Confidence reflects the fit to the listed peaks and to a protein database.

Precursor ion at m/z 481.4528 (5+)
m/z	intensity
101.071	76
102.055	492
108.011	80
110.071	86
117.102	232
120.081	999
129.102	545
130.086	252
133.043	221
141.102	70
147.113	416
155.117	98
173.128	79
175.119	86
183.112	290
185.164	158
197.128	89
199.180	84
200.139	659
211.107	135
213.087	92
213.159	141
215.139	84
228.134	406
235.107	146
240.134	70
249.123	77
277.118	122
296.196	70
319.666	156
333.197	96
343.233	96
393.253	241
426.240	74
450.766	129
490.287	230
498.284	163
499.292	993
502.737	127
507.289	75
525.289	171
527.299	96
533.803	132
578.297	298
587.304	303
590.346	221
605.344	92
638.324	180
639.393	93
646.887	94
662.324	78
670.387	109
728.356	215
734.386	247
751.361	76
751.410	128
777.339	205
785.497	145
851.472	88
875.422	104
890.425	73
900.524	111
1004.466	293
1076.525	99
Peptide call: NLKQEDFELLC(cam)P(ox)DGTRKPVK (prob. 75%)
Observed mass: 2402.228 Da
Assignments: F immonium (120.081); a2+ (200.139); y1-H2O+ (129.102); E immonium (102.055); y1+ (147.113); b2+ (228.134); y10++ (587.304); y10-H2O++ (578.297); b8+ (1004.466); y1-NH3+ (130.086); y7++ (393.253); C(cam) immonium (133.043); b6+ (728.356); y9-H2O++ (498.284); y7+ (785.497); b2-NH3+ (211.107); y8++ (450.766); b8++ (502.737); internal FE (277.118); y8+ (900.524); b7+ (875.422); y3+ (343.233); internal PV (197.128); internal FE-CO (249.123); Q immonium (101.071); y9++ (507.289)

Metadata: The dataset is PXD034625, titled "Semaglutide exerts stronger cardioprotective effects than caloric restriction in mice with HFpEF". The sample material stems from Mus musculus. The sample: material: blood plasma. Enzymatic digestion was performed using trypsin. Acquired with HCD fragmentation.